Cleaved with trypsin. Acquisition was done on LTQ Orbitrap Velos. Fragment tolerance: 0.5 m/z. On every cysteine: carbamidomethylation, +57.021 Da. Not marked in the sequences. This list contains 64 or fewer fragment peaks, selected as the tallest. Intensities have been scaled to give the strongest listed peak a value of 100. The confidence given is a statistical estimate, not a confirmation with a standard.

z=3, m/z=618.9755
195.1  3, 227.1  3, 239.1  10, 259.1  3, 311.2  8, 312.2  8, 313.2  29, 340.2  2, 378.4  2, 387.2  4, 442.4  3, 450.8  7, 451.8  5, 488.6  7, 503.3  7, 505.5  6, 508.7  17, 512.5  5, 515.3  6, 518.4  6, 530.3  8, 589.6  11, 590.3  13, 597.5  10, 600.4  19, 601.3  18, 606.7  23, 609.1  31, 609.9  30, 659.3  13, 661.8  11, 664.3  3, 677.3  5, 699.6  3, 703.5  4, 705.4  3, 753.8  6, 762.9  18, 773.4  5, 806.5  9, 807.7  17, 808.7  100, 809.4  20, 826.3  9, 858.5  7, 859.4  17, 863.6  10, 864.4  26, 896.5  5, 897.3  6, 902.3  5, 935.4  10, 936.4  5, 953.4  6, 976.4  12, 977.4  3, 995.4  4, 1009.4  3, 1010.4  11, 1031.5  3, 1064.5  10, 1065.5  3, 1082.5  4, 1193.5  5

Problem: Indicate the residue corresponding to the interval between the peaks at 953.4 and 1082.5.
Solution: The residue mass of glutamate (E) is 129.0, which matches the gap of 129.1.

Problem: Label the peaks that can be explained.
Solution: 313.2 y2, 515.3 y4, 773.4 y6, 387.2 y6++, 902.3 y7, 1031.5 y8, 589.6 y9++, 808.7 y13++, 859.4 y14++, 239.1 b2, 677.3 b6, 953.4 b8, 1082.5 b9, 606.7 b10++, 530.3 b5-H2O, 659.3 b6-H2O, 806.5 b7-H2O, 935.4 b8-H2O, 1064.5 b9-H2O, 597.5 b10-H2O++, 661.8 b11-H2O++, 762.9 b13-H2O++, 936.4 b8-H2O isotope, 1065.5 b9-H2O isotope

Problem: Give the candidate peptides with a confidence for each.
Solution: {"HTPLVEFEEEESDK(+4)R(+6)": "very high"}

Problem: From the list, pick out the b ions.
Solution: b2, b6, b8, b9 and b10.